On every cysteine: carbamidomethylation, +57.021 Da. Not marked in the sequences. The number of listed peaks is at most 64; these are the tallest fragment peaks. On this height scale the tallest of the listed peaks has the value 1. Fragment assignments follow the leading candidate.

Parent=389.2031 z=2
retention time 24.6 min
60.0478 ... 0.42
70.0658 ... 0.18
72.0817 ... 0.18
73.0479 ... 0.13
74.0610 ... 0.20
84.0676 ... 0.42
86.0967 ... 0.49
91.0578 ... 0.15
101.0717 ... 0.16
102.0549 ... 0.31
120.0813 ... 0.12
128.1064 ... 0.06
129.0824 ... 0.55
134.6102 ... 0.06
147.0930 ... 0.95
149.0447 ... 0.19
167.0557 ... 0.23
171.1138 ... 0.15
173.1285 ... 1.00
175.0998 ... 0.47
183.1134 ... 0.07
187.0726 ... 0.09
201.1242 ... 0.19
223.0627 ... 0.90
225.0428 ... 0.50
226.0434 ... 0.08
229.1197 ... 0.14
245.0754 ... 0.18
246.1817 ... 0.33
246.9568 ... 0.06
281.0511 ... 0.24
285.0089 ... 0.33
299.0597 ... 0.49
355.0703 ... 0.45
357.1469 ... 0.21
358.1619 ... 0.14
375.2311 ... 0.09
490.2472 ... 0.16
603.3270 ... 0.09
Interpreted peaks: 246.18 y2, 375.23 y3, 490.25 y4, 603.33 y5, 72.08 immonium V, 86.10 immonium L/I, 102.05 immonium E
Peptide call: SSLDEVK
Posterior probability: 90%
Formula: C32H56N8O14
Monoisotopic mass: 776.3916 Da
Precursor error: +0.1 ppm
Explained intensity: 15%
Protein: Iron-compound ABC transporter, iron-compound-binding protein (SPD_1652, A0A0H2ZMC3)
Location: 46-52
Organism: Streptococcus pneumoniae
Measured neutral mass: 776.392 Da

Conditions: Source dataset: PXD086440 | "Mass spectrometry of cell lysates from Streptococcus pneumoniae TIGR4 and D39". Species listed for the study: Streptococcus pneumoniae TIGR4 and Streptococcus pneumoniae D39. The peptides come from proteins digested with trypsin. MS used: Q Exactive HF.